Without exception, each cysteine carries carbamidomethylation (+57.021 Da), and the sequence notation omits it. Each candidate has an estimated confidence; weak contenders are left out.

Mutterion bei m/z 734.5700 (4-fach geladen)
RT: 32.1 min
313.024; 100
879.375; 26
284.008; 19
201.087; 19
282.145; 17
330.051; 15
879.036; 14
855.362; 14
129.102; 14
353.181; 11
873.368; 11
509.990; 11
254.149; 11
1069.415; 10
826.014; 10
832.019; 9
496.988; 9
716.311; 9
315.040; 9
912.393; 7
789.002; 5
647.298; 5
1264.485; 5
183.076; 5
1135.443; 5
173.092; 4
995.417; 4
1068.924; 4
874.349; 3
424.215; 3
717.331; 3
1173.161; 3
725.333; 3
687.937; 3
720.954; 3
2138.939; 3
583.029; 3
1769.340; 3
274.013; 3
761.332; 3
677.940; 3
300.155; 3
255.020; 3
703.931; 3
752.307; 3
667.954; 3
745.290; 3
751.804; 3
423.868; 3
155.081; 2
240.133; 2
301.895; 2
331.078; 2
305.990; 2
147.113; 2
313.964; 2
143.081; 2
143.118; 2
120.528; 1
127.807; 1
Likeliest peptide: EAVAAEVKNEEEDQKEDEEDQNEEK picked at isotope +1
Confidence in the match: possible, 45%
Not ruled out: EAVAAEVKN[Deamidated]EEEDQKEDEEDQNEEK (unlikely, 30%); EAVAAEVKNEEEDQ[Deamidated]KEDEEDQNEEK (unlikely, 15%)
Protein: High mobility group nucleosome-binding domain-containing protein 5 (HMGN5, P82970)
Location: 117-141
Species: Homo sapiens
Annotation (first sequence):
y(1)-18	129.102
y(1)	147.113
a(2)	173.092
b(2)-18	183.076
b(2)	201.087
b(3)-18	282.145
b(3)	300.155
b(4)-18	353.181
b(5)-18	424.215
y(5)	647.298
y(12)-17^2+	752.307
y(21)^3+	855.362
y(7)-17	874.349
y(22)^3+	879.036
y(22)^3+ isotope	879.375
y(17)^2+	1068.924
y(9)	1135.443
y(10)	1264.485

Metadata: Organism(s): Homo sapiens. The protease used was trypsin. These are HCD spectra.